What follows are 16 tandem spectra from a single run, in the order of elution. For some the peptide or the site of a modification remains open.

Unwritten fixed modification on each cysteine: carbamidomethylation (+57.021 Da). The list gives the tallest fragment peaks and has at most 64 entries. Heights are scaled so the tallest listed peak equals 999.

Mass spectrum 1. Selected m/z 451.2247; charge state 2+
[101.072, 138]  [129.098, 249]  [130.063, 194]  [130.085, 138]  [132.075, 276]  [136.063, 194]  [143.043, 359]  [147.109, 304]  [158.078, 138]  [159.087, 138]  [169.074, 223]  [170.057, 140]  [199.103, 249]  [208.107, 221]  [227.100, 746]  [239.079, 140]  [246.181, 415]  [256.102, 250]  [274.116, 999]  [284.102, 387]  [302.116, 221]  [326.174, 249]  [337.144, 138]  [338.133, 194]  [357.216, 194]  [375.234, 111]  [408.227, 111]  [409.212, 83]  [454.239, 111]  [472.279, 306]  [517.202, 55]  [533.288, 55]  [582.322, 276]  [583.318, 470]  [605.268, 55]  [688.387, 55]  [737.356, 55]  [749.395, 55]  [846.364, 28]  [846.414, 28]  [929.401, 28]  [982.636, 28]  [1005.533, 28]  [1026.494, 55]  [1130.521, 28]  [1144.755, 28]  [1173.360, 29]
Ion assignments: 147.109 y1 +K, 246.181 y2 +V, 375.234 y3 +E, 472.279 y4 +P, 302.116 b2 +DW, 130.085 y1-NH3, 357.216 y3-H2O, 582.322 y5-H2O, 583.318 y5-NH3, 284.102 b2-H2O, 274.116 a2, 227.100 int(PE), 326.174 int(PEV), 454.239 int(QPEV), 101.072 imm Q
Hits: {"DWQPEVK": 0.95}
Molecular formula: C41H60N10O13
Stretches of unproven order: D1-W2

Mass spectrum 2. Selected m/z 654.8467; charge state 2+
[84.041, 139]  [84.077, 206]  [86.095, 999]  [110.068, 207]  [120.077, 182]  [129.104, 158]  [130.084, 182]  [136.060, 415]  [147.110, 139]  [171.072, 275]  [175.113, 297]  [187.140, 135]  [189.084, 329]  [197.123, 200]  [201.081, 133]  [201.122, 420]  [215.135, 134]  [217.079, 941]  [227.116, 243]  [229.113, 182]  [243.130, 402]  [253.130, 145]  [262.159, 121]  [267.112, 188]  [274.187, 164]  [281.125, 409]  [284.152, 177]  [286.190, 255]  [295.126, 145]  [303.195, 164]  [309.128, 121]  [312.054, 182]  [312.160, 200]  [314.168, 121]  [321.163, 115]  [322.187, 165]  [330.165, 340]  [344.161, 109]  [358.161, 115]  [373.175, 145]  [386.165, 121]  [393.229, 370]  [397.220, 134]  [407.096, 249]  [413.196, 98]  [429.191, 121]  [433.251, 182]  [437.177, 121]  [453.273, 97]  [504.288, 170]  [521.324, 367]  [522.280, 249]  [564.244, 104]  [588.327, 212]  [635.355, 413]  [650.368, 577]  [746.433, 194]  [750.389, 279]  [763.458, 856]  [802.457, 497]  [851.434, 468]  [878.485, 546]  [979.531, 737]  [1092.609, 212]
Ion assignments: 147.110 y1 +K, 521.324 y4 +AFR, 650.368 y5 +E, 763.458 y6 +L, 878.485 y7 +D, 979.531 y8 +T, 1092.609 y9 +I, 217.079 b2 +TD, 330.165 b3 +I, 129.104 y1-H2O, 130.084 y1-NH3, 286.190 y2-NH3, 433.251 y3-NH3, 504.288 y4-NH3, 746.433 y6-NH3, 312.160 b3-H2O, 413.196 b4-H2O, 189.084 a2, 358.161 int(DLE), 86.095 imm L/I
Hits: {"TDITDLEAFRK": 0.98}
Molecular formula: C57H93N15O20
Stretches of unproven order: T1-D2, A8-R10

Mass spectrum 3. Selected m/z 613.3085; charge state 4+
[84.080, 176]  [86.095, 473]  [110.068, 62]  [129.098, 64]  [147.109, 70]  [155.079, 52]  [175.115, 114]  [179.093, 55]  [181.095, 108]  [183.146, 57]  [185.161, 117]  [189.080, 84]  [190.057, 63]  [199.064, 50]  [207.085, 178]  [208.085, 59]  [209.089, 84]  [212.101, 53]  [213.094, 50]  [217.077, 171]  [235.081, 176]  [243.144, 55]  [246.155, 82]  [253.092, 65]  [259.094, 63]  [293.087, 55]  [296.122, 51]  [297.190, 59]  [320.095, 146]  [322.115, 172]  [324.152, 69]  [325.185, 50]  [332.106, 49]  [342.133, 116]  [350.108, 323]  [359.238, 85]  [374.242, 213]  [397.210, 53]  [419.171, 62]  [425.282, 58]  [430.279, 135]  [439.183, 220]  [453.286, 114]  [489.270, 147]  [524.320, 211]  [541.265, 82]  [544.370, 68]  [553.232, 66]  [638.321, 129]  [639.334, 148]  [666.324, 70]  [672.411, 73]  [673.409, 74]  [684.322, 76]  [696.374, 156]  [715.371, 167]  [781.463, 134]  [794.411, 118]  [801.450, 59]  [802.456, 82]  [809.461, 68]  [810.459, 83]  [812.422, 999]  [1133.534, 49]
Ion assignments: -
Hits: no peptide assigned

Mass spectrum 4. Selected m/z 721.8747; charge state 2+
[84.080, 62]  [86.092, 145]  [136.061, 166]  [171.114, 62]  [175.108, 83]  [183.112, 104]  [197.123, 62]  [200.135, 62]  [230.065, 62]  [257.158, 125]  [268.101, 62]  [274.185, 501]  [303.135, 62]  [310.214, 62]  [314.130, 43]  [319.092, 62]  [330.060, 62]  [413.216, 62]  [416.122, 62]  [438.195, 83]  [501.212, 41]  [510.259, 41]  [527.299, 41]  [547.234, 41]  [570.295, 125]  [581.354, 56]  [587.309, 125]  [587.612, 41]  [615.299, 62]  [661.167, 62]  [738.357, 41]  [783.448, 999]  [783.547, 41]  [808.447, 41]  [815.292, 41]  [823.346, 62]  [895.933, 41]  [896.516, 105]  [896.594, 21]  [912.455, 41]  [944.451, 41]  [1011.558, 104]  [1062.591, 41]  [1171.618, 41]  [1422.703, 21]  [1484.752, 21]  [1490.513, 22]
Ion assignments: -
Hits: no reliable match

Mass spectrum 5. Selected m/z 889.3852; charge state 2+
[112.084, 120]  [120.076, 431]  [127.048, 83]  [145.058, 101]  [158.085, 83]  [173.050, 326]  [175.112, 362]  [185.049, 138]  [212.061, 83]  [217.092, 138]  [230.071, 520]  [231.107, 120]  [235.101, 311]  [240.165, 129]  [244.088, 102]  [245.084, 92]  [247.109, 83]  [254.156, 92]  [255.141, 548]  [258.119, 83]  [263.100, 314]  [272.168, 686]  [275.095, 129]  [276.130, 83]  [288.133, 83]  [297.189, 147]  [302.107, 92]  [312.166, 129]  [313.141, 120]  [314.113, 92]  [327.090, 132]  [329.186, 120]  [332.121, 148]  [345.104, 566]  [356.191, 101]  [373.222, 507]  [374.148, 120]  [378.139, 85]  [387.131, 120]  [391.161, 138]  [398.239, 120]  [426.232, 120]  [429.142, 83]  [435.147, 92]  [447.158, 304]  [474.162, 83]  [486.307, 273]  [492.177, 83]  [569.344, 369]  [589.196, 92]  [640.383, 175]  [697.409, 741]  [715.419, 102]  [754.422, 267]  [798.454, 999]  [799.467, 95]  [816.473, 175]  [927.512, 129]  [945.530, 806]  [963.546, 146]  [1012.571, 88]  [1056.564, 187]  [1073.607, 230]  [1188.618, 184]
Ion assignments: -
Hits: none found

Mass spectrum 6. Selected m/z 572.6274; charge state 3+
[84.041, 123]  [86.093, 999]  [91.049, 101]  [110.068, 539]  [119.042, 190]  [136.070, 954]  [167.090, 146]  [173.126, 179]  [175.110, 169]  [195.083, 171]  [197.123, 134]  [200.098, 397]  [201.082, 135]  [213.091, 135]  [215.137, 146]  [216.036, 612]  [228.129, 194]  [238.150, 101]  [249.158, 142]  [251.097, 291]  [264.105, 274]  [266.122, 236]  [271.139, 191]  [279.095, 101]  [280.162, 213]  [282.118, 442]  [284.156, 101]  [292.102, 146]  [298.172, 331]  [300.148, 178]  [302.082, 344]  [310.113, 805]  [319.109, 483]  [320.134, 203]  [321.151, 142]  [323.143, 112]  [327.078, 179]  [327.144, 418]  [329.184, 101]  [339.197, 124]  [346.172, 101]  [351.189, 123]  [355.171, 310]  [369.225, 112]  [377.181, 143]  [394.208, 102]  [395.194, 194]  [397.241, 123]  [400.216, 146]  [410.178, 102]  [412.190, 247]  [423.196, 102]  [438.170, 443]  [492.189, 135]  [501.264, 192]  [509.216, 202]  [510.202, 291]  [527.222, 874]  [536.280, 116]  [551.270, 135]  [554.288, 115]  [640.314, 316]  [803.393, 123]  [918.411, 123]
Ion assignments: -
Hits: no reliable match

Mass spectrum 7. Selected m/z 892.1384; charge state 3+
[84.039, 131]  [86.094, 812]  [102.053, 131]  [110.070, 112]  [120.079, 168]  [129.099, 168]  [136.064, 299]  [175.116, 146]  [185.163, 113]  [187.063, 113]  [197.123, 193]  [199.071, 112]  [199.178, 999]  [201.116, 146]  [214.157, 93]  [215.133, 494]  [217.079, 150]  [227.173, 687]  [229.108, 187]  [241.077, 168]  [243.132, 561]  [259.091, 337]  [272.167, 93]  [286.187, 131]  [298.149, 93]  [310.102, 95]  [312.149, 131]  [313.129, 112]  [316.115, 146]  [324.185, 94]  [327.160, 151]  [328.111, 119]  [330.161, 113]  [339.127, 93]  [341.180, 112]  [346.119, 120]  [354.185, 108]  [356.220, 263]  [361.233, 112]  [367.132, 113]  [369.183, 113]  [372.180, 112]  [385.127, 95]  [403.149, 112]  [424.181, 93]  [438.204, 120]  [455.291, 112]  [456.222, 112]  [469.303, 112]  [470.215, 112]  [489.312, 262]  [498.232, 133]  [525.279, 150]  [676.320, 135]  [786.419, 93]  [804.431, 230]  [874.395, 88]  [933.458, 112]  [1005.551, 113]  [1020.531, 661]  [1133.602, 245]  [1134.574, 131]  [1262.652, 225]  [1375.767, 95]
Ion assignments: -
Hits: no peptide assigned

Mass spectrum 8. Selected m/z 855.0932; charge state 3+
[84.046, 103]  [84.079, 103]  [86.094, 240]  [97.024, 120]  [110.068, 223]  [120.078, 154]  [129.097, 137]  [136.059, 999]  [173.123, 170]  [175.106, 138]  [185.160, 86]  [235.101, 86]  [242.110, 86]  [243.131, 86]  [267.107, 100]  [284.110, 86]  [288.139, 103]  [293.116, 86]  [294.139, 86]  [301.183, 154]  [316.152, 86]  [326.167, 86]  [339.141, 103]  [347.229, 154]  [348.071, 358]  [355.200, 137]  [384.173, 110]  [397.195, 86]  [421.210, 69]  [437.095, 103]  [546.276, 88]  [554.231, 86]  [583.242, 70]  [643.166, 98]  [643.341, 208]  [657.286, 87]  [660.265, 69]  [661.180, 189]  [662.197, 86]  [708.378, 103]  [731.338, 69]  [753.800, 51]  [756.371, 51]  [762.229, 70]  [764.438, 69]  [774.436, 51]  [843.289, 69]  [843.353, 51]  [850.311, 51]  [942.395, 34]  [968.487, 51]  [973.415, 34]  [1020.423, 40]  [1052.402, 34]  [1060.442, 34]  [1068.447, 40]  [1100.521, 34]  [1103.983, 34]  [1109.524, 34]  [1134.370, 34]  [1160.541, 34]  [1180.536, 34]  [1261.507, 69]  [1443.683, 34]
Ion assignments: -
Hits: no confident match

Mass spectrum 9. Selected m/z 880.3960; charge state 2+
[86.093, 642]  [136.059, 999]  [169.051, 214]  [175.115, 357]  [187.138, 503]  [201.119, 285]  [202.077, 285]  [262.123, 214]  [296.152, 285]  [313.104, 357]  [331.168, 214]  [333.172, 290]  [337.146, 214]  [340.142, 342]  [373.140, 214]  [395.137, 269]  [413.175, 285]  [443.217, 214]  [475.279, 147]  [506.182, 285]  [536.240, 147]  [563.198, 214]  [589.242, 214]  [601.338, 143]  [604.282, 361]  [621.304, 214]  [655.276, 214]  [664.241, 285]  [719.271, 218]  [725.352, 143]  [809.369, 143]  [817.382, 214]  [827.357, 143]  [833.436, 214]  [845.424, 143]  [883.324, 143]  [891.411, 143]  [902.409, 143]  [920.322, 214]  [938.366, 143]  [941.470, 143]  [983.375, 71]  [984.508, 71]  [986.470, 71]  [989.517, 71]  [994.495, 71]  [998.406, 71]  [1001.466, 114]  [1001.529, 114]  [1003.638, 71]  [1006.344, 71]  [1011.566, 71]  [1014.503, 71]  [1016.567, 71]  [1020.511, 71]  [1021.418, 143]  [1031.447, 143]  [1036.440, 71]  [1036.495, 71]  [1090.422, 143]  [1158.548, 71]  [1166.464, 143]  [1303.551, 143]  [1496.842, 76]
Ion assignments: -
Hits: unknown

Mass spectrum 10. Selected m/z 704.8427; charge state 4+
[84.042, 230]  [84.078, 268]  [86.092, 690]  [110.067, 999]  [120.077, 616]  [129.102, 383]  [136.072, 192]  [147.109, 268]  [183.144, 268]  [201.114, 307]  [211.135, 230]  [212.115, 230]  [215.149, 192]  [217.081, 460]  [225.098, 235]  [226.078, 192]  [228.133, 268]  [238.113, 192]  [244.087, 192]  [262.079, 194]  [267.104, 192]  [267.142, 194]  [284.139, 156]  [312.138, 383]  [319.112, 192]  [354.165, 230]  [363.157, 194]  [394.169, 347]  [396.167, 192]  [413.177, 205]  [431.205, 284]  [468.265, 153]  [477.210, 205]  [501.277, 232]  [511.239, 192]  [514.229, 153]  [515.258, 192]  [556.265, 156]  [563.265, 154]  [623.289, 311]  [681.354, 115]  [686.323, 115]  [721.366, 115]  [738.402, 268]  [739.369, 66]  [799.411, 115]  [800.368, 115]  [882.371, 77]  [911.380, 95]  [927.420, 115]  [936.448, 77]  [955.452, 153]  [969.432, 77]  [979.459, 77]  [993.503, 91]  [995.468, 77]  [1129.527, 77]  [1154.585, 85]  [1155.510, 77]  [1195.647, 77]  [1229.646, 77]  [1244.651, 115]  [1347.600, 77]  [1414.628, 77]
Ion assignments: -
Hits: none found

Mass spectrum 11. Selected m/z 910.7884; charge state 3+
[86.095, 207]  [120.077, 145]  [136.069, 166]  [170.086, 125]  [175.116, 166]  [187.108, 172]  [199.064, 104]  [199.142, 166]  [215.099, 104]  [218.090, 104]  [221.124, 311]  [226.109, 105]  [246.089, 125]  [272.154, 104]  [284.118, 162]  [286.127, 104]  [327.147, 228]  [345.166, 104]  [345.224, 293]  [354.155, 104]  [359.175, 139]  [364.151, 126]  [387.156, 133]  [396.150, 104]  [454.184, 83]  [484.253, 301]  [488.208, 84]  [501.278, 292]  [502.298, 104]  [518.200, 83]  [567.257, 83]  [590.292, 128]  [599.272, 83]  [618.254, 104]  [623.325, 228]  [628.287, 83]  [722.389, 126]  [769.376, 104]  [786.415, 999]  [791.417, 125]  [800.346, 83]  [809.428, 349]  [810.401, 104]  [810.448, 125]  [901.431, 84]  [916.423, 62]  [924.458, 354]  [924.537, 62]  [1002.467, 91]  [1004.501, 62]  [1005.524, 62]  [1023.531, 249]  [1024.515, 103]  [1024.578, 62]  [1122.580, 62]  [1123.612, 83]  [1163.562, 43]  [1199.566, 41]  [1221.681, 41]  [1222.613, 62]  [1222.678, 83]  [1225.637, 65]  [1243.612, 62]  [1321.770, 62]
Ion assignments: 175.116 y1 +R, 345.224 y3 +AV, 623.325 y5 +YD, 722.389 y6 +V, 809.428 y7 +S, 924.458 y8 +D, 1023.531 y9 +V, 1122.580 y10 +V, 1221.681 y11 +V, 364.151 b3 +TFD, 791.417 y7-H2O, 1005.524 y9-H2O, 518.200 b5-NH3, 221.124 a2, 345.166 int(ICA), 86.095 imm L/I, 1222.678 y11 isotope
Hits: {"TFDNGVICASEQSVVVVDSVYDAVR at M+1": 0.90}
Molecular formula: C117H185N31O42S
Stretches of unproven order: T1-D3, N4-V14, Y21-D22, A23-V24

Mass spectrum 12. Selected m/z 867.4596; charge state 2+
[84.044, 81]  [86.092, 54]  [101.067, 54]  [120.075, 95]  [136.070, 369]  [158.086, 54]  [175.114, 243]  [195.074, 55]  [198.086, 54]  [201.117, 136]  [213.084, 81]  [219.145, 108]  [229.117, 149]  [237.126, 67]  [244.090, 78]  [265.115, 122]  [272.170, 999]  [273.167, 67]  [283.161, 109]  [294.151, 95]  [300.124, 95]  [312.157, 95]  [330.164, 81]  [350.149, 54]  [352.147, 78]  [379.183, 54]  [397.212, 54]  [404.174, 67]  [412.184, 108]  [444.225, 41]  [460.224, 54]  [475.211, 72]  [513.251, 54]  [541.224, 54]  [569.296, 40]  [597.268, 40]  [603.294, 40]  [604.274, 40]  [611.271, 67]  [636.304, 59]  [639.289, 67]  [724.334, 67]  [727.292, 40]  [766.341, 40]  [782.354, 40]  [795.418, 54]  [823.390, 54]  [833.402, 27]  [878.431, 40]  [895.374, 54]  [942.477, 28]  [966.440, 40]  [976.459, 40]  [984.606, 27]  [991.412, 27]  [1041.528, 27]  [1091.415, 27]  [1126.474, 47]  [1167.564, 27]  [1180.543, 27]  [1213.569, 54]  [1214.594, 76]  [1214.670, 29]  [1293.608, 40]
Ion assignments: 175.114 y1 +R, 201.117 b2 +LS, 272.170 b3 +A, 84.044 imm E-H2O
Hits: {"LSAFGRKM(ox)AALGNEPR": 0.35}

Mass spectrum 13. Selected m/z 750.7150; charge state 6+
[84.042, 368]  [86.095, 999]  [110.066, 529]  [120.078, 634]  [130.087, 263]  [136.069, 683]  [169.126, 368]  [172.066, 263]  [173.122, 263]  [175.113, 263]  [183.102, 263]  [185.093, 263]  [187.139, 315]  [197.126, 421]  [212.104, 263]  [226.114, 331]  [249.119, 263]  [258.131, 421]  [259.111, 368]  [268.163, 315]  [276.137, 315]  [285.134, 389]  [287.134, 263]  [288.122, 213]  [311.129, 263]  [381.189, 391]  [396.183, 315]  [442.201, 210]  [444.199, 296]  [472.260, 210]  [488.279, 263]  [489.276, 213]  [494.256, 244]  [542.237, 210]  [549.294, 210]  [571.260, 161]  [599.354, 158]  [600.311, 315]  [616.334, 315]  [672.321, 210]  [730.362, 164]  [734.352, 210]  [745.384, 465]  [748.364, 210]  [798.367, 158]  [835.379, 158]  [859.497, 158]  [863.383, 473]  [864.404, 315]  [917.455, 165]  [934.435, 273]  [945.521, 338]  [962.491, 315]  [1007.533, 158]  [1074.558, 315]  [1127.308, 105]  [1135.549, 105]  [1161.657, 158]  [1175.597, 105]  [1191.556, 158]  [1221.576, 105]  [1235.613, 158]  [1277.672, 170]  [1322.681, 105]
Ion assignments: -
Hits: not identified

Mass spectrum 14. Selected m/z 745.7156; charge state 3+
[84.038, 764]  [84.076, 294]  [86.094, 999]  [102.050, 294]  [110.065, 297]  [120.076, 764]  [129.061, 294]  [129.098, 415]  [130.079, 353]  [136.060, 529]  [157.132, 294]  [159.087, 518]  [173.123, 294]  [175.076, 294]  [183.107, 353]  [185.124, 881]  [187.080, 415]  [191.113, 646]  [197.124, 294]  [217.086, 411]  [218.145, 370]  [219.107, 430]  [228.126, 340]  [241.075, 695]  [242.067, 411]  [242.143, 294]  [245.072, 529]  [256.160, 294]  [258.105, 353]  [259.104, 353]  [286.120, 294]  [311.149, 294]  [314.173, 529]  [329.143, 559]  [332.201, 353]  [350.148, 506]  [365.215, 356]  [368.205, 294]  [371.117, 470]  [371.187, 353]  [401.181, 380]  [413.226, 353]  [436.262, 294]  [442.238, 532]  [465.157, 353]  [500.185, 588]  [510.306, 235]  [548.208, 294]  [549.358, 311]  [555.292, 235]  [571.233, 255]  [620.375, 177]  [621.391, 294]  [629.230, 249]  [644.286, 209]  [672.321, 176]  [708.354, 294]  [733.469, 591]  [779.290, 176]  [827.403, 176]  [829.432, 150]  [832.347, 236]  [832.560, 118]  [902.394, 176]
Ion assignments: -
Hits: unknown

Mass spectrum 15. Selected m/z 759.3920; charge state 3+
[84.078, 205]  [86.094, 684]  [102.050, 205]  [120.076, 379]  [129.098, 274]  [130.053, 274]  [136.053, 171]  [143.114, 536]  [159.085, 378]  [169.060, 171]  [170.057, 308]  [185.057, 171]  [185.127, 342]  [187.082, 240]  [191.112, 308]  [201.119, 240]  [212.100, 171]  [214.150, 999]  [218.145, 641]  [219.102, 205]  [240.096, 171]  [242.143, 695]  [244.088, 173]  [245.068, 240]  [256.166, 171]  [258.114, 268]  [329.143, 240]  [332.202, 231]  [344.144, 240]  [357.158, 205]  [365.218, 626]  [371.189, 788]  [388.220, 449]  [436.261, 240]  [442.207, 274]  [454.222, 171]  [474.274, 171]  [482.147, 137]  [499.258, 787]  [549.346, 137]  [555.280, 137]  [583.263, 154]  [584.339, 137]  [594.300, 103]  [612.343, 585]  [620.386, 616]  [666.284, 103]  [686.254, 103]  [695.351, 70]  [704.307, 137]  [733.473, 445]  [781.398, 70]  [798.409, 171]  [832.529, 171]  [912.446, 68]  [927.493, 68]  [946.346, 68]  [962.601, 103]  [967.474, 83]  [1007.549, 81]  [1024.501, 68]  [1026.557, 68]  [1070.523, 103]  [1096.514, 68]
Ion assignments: -
Hits: no confident match

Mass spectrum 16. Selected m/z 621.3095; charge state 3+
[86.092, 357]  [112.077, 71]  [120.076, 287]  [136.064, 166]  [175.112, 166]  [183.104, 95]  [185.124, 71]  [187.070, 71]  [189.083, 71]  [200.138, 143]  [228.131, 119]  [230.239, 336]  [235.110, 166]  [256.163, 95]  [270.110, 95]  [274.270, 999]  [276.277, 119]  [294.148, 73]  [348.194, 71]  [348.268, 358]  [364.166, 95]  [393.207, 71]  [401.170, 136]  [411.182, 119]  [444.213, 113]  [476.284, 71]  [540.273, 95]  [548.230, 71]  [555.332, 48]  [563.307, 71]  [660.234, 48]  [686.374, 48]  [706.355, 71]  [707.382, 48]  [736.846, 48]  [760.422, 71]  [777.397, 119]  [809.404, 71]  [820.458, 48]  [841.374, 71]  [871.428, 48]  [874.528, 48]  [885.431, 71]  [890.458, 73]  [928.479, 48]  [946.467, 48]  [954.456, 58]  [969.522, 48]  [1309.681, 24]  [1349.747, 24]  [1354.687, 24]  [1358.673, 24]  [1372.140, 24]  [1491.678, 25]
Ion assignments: 294.148 y2 +M(ox)K, 393.207 y3 +V, 540.273 y4 +F, 841.374 y7 +ADD, 954.456 y8 +I, 228.131 b2 +NL, 809.404 b7, 476.284 y4-CH4SO, 411.182 b4-NH3, 890.458 b8-H2O, 200.138 a2
Hits: {"NLAESFFVIADDFVM(ox)K": 0.90}
Molecular formula: C86H128N18O26S
Stretches of unproven order: N1-L2, A3-F7, A10-D12, M15-K16

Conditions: The sample was digested using trypsin.